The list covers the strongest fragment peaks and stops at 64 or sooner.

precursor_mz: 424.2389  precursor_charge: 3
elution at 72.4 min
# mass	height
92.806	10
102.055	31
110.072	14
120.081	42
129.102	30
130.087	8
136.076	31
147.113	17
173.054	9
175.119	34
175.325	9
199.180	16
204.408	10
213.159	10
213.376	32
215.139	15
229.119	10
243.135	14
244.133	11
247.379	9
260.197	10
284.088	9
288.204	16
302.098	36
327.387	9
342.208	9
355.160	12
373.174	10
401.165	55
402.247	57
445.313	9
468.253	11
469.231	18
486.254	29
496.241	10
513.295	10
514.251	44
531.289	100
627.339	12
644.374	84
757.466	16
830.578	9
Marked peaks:
y1 +R	175.119
y2 +L	288.204
y3 +N	402.247
y4 +E	531.289
y5 +L	644.374
y6 +L	757.466
b2 +N(+0.98)G	173.054
b3 +E	302.098
b4 +V	401.165
b5 +L	514.251
b6 +L	627.339
b3-H2O	284.088
b5-H2O	496.241
a4	373.174
a5	486.254
internal VL	213.159
internal LE-CO	215.139
internal EV	229.119
internal LE	243.135
imm E	102.055
Sequences that fit: {"N(+0.98)GEVLLLENLR": 0.98}
Molecular formula: C55H95N15O19
Monoisotopic mass: 1269.6929 Da
Mass error: +1.6 ppm
Share of listed intensity explained: 64%
Bonds covered: 9 of 10
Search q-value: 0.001
Order taken from the database: N1-G2

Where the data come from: Source organism: Maribacter sp. MAR_2009_72. Conditions of this sample: strain: MAR_2009_72 (DSM 29384); material: cells; medium: HaHa_100V with 0.3 g/L casamino acids; treatment: galactose; dose: 2 g/L; time: harvest at OD600 0.25. Proteolysis: trypsin. Data were collected with HCD fragmentation on Q Exactive HF.